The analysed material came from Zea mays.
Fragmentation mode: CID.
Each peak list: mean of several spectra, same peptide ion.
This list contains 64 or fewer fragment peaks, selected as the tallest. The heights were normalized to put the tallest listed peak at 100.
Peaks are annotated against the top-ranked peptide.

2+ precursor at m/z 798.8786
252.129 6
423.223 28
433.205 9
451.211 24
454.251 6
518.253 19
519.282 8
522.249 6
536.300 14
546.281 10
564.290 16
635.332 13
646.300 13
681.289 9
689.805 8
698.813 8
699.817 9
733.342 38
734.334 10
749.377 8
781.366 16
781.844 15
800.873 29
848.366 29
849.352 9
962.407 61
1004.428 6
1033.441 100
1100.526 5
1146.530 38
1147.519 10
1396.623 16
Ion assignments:
518.25,y4
646.30,y5
733.34,y6
848.37,y7
962.41,y8
1033.44,y9
1146.53,y10
1396.62,y12
698.81,y12++
451.21,b4
564.29,b5
635.33,b6
749.38,b7
689.81,y12-H2O++
433.21,b4-H2O
546.28,b5-H2O
423.22,a4
536.30,a5
734.33,y6 isotope
1147.52,y10 isotope
Proposed sequence: ISSYLANDSQLDDR
ID confidence: almost certain
Alternatives: none
Backbone bonds with an ion: 8 of 13